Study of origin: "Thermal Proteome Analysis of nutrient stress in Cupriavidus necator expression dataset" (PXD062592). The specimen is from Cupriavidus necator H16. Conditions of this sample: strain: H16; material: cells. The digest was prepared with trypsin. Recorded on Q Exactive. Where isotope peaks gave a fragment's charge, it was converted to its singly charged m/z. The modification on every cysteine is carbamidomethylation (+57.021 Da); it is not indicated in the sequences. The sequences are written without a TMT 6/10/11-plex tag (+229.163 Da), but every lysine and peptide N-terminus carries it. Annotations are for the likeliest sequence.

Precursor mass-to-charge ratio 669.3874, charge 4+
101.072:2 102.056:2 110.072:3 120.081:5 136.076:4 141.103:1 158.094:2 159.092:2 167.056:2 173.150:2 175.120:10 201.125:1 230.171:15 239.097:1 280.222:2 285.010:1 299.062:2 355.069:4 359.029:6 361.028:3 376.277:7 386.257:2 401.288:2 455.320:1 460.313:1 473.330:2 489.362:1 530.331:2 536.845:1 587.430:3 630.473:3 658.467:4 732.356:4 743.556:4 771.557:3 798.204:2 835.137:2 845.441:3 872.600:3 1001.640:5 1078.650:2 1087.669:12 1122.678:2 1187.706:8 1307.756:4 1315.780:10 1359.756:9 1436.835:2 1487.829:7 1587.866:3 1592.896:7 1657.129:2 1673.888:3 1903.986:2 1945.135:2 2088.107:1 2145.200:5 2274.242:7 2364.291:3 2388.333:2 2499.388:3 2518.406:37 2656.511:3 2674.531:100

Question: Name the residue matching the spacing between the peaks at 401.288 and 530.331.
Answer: The peaks are 129.043 apart, matching glutamate (E) with residue mass 129.043.

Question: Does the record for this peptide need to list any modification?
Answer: No, none.

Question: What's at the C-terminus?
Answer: Residue: arginine (R).

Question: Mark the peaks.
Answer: Imm-E (102.056), y1-17 (158.094), y1 (175.120), whole tag (230.171), y3 (401.288), y4 (530.331), b6^2 (536.845), b1 (587.430), a2 (630.473), b2 (658.467), a3 (743.556), b3 (771.557), b4 (872.600), b5 (1001.640), y7 (1087.669), b7 (1187.706), y9 (1315.780), b9 (1359.756), y11 (1487.829), b11 (1587.866), y13 (1673.888), y15 (1903.986), b12 (1945.135), y17 (2088.107), b14 (2145.200), b15 (2274.242), p (2674.531)

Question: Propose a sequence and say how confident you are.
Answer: KALTEADGDLDKAEELLR (0.99)